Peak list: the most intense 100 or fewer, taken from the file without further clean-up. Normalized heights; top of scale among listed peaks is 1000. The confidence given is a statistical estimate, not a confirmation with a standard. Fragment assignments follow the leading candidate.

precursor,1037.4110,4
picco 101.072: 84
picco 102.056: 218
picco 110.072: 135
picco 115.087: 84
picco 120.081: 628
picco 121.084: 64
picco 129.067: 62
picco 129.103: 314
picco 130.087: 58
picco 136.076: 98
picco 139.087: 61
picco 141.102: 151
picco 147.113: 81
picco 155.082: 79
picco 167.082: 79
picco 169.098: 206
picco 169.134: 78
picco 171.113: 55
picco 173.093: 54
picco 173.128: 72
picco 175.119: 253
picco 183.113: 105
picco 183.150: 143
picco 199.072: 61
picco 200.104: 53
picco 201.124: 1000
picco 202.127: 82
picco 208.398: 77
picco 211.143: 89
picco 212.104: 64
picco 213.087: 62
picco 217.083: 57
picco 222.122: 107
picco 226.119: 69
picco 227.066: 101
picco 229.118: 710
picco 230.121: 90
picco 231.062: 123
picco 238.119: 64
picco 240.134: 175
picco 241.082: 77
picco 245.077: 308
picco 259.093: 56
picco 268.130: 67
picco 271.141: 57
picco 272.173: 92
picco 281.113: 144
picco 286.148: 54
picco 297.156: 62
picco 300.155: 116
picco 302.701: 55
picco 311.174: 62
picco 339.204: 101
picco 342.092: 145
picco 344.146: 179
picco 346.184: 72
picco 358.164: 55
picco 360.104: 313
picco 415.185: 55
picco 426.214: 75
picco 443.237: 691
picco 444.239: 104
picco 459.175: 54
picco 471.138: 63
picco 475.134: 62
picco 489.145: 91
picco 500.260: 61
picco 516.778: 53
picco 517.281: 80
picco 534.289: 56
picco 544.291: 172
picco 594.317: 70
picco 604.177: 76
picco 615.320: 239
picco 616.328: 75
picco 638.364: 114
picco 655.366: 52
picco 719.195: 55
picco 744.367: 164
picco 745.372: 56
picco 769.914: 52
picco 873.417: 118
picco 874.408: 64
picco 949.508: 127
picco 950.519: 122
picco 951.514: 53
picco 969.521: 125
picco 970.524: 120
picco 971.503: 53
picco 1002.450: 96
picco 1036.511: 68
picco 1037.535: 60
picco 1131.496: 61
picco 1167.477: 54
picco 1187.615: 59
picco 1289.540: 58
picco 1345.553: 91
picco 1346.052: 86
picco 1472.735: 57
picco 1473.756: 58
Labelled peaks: 175.119 y1+ +R | 346.184 y4+ +GGG | 443.237 y5+ +P | 222.122 y5++ | 544.291 y6+ +T | 615.320 y7+ +A | 744.367 y8+ +E | 873.417 y9+ +E | 1002.450 y10+ +E | 1131.496 y11+ +E | 229.118 b2+ +VE | 344.146 b3+ +D | 459.175 b4+ +D | 426.214 y5-NH3+ | 1345.553 y25-H3PO4++ | 201.124 a2+ | 212.104 int(PGG) | 300.155 int(IDA) | 342.092 int(EDD-H2O) | 358.164 int(EDI) | 360.104 int(EDD) | 415.185 int(DIDA) | 475.134 int(DDED) | 489.145 int(EDDE) | 102.056 immonium E | 110.072 immonium H | 202.127 a2+ iso1 | 230.121 b2+ iso1 | 444.239 y5+ iso1 | 616.328 y7+ iso1 | 745.372 y8+ iso1 | 1346.052 y25-H3PO4++ iso1
Sequence: VEDDEDEDIDALIEDLES(ph)HDGHDAEEEEEEATPGGGR 90%
Theoretical neutral mass: 4145.6142 Da
Matched intensity: 48%
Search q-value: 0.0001
Species: Neurospora crassa
Order taken from the database: V1-E2, E5-E26

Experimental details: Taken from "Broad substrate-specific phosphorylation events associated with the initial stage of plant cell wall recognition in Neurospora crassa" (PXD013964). The sample was taken from Neurospora crassa. Conditions of this sample: strain: FGSC 2489; genotype: wild type; medium: Vogel's salts, pre-grown on 2% sucrose; treatment: D-glucose; dose: 2 mM; time: 2 minute; extract: IMAC phosphopeptide enrichment. Digest: trypsin. The instrument used was Q Exactive.